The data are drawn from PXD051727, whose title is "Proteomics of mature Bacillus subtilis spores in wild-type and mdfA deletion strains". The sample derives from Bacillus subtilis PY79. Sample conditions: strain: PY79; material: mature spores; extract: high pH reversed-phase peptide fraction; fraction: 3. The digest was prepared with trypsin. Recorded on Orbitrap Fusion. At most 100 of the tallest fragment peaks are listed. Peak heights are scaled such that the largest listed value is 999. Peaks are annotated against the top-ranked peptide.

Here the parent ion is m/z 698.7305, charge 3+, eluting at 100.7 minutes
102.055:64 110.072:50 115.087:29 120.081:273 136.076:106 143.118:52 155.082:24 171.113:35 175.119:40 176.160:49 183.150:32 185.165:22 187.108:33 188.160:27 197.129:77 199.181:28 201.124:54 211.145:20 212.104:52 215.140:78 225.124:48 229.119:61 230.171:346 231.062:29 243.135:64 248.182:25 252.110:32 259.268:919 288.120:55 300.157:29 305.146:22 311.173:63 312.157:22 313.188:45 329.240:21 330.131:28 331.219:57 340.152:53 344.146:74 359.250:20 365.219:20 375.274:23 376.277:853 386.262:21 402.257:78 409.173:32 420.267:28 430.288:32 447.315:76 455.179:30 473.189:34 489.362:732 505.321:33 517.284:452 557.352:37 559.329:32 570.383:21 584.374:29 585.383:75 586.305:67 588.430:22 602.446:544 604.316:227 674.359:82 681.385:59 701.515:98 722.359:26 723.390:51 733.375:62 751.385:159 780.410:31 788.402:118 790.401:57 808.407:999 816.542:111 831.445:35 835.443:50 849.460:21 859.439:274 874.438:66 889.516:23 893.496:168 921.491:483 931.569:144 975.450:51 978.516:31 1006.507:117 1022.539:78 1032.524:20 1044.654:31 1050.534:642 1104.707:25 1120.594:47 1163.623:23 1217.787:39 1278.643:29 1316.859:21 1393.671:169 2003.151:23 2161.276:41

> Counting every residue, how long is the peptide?
Length: 15 residues.

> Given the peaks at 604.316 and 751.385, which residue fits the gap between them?
Between the peaks lies a gap of 147.069, matching phenylalanine (F), for which the residue mass is 147.068.

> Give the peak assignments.
immonium E (102.06) | immonium F (120.08) | int. GI-CO (143.12) | int. GI (171.11) | int. ID-CO (201.12) | int. IE-CO (215.14) | int. IE-H2O (225.12) | int. ID (229.12) | whole tag (230.17) | int. DD (231.06) | int. IE (243.14) | int. GIE (300.16) | int. DDV (330.13) | b1 (331.22) | int. IDD (344.15) | y1-NH3 (359.25) | y1 (376.28) | b2 (402.26) | int. EIDD (473.19) | y2 (489.36) | b3 (517.28) | b4-H2O (586.31) | y3 (602.45) | b4 (604.32) | y4 (701.52) | a5 (723.39) | b5-H2O (733.38) | b5 (751.39) | a6 (780.41) | b6-H2O (790.40) | b6 (808.41) | y5 (816.54) | a7 (893.50) | b7 (921.49) | y6 (931.57) | a8 (1022.54) | b8-H2O (1032.52) | y7 (1044.65) | b8 (1050.53) | b9 (1163.62) | b10 (1278.64) | b11 (1393.67)

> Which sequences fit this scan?
[TMT6plex]-TAN[Deamidated]SFGIEIDDVLLK[TMT6plex] (99%)

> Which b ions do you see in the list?
b1, b2, b3, b4, b5, b6, b7, b8, b9, b10 and b11.

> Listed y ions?
y1, y2, y3, y4, y5, y6 and y7.

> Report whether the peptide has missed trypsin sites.
No, none.